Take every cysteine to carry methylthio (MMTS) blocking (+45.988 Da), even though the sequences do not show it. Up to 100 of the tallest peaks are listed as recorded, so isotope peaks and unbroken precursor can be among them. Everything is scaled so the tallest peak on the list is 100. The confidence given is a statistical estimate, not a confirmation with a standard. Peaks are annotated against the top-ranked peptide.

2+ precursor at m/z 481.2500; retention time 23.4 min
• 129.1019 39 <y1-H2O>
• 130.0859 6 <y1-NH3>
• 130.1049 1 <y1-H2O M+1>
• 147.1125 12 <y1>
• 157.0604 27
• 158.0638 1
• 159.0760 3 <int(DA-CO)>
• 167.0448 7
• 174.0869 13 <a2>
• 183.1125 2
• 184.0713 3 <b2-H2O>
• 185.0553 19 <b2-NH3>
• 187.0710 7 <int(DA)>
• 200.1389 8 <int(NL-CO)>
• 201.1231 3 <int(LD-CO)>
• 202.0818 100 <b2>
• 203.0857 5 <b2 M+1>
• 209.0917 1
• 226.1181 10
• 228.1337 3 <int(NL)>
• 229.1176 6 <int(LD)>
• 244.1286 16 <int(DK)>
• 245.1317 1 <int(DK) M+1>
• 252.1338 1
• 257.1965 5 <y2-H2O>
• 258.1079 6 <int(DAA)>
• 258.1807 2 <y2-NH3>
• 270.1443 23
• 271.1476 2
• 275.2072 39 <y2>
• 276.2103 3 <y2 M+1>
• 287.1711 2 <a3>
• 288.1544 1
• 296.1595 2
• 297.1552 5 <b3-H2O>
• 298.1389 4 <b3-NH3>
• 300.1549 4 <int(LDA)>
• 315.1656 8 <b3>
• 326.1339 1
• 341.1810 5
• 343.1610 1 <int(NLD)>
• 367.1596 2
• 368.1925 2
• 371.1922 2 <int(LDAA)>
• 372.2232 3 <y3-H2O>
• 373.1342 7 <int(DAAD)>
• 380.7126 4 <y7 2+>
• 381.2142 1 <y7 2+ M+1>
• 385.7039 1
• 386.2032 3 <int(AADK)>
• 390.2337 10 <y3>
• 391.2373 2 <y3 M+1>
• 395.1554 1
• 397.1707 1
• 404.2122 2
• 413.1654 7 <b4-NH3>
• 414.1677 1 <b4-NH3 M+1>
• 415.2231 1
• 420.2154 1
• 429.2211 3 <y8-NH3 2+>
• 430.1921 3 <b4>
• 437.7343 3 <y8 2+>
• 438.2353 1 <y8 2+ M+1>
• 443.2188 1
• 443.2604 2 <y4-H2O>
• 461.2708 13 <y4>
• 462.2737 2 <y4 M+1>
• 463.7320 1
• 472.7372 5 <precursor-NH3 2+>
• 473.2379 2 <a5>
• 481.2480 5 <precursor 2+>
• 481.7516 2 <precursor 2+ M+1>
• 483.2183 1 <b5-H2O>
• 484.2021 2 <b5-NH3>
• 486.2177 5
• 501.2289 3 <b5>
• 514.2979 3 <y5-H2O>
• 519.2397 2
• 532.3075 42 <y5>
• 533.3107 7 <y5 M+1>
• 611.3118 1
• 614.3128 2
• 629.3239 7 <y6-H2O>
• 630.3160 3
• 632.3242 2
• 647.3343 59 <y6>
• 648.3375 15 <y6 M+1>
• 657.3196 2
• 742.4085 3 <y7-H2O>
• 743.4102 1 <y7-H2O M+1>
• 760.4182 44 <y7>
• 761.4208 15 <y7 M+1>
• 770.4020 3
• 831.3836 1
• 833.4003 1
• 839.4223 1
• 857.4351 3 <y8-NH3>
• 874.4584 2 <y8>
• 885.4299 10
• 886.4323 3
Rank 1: SNLDAADKK
Assignment confidence: firm
Modifications: none | Molecular formula: C39H68N12O16 | Bonds covered: 8 of 8 | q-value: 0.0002 | Source protein: Uncharacterized protein (AXG93_3506s1130, A0A176VKF2) | Organism: Marchantia polymorpha | Observed mass: 960.485 Da | Cleavage: one end was not made by the enzyme | Order taken from the database: none

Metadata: This sample is of Marchantia polymorpha origin. Cleavage enzyme: trypsin. MS2 spectra: HCD, acquired on Orbitrap Exploris 480.